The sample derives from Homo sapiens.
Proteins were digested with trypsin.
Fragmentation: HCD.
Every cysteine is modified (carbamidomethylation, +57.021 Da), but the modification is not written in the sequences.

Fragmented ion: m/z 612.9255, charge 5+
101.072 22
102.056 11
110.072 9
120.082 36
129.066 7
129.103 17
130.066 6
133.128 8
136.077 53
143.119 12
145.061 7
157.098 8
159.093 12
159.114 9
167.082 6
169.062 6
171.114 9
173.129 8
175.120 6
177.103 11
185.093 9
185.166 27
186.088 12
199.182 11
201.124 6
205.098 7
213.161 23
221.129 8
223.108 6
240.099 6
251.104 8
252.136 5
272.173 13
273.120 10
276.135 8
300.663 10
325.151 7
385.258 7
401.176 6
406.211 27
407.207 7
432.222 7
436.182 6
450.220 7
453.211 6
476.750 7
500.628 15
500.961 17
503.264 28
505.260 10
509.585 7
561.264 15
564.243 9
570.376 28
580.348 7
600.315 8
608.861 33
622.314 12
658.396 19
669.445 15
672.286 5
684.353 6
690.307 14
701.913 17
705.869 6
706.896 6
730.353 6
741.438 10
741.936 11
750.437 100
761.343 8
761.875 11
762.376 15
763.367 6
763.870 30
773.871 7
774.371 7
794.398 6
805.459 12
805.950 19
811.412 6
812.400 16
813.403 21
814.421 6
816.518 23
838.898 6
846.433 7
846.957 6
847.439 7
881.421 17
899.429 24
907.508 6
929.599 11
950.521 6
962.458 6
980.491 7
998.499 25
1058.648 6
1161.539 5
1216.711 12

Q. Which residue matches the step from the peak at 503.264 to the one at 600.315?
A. The two peaks differ by 97.051; this matches proline (P), residue mass 97.053.

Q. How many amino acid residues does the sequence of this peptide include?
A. 29 residues in total.

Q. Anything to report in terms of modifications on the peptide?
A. No, nothing to report.

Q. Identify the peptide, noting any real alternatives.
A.
1) KYGGPPPDSVYSGQQPSVGTEIFVGKIPR | confident

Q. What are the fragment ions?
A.
175.120	y1
272.173	y2
385.258	y3
570.376	y5
669.445	y6
816.518	y7
929.599	y8
1058.648	y9
580.348	y10 2+
1216.711	y11
608.861	y11 2+
658.396	y12 2+
701.913	y13 2+
750.437	y14 2+
500.628	y14 3+
950.521	y18 2+
406.211	b4
503.264	b5
252.136	b5 2+
600.315	b6
300.663	b6 2+
812.400	b8
899.429	b9
450.220	b9 2+
998.499	b10
741.438	y14-H2O 2+
805.459	y15-H2O 2+
805.950	y15-NH3 2+
881.421	b9-H2O
980.491	b10-H2O
129.103	int. VG-CO
145.061	int. SG
157.098	int. VG
167.082	int. PS-H2O
185.093	int. PS
186.088	int. GQ
223.108	int. YS-CO
251.104	int. YS
273.120	int. SGQ
436.182	int. YSGQ
101.072	Q immonium
102.056	E immonium
120.082	F immonium
136.077	Y immonium
500.961	y14 3+ iso1
741.936	y14-H2O 2+ iso1